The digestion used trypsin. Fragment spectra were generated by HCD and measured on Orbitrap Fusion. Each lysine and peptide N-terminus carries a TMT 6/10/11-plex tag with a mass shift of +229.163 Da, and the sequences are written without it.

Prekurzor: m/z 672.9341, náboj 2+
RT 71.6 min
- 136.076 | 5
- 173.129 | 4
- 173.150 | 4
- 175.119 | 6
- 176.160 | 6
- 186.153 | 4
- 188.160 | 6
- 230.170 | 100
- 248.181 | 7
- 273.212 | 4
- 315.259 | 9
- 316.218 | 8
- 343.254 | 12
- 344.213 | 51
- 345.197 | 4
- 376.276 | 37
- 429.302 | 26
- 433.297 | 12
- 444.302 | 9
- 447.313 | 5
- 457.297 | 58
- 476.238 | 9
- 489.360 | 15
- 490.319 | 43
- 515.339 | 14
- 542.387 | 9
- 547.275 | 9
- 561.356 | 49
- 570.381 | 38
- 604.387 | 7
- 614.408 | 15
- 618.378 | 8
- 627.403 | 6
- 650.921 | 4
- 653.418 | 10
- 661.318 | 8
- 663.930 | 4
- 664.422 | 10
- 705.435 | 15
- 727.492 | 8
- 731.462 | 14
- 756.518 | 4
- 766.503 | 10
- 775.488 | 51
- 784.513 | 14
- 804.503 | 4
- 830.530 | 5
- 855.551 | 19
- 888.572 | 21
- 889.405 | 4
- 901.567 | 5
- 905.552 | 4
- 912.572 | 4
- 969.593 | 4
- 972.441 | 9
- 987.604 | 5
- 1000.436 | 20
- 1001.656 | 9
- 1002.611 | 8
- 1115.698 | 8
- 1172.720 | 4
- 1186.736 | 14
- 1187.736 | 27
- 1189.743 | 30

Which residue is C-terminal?
The residue is lysine (K).

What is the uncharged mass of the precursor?
1343.854 Da, from (m/z − 1.00728) × 2.

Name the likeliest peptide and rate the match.
LTAVLQNK
ID confidence: confident, 99%

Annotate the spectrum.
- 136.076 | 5 [unknown]
- 173.129 | 4 [unknown]
- 173.150 | 4 [unknown]
- 175.119 | 6 [unknown]
- 176.160 | 6 [unknown]
- 186.153 | 4 [unknown]
- 188.160 | 6 [unknown]
- 230.170 | 100 [cleaved tag]
- 248.181 | 7 [unknown]
- 273.212 | 4 [unknown]
- 315.259 | 9 [a1]
- 316.218 | 8 [unknown]
- 343.254 | 12 [b1]
- 344.213 | 51 [unknown]
- 345.197 | 4 [unknown]
- 376.276 | 37 [y1]
- 429.302 | 26 [unknown]
- 433.297 | 12 [unknown]
- 444.302 | 9 [b2]
- 447.313 | 5 [unknown]
- 457.297 | 58 [unknown]
- 476.238 | 9 [unknown]
- 489.360 | 15 [unknown]
- 490.319 | 43 [y2]
- 515.339 | 14 [b3]
- 542.387 | 9 [unknown]
- 547.275 | 9 [unknown]
- 561.356 | 49 [unknown]
- 570.381 | 38 [unknown]
- 604.387 | 7 [unknown]
- 614.408 | 15 [b4]
- 618.378 | 8 [y3]
- 627.403 | 6 [unknown]
- 650.921 | 4 [unknown]
- 653.418 | 10 [unknown]
- 661.318 | 8 [unknown]
- 663.930 | 4 [prec-H2O 2+]
- 664.422 | 10 [prec-NH3 2+]
- 705.435 | 15 [unknown]
- 727.492 | 8 [b5]
- 731.462 | 14 [y4]
- 756.518 | 4 [unknown]
- 766.503 | 10 [unknown]
- 775.488 | 51 [unknown]
- 784.513 | 14 [unknown]
- 804.503 | 4 [unknown]
- 830.530 | 5 [y5]
- 855.551 | 19 [b6]
- 888.572 | 21 [unknown]
- 889.405 | 4 [unknown]
- 901.567 | 5 [y6]
- 905.552 | 4 [unknown]
- 912.572 | 4 [unknown]
- 969.593 | 4 [b7]
- 972.441 | 9 [unknown]
- 987.604 | 5 [unknown]
- 1000.436 | 20 [unknown]
- 1001.656 | 9 [unknown]
- 1002.611 | 8 [y7]
- 1115.698 | 8 [unknown]
- 1172.720 | 4 [unknown]
- 1186.736 | 14 [unknown]
- 1187.736 | 27 [unknown]
- 1189.743 | 30 [unknown]

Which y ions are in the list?
y1, y2, y3, y4, y5, y6 and y7.

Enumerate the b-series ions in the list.
b1, b2, b3, b4, b5, b6 and b7.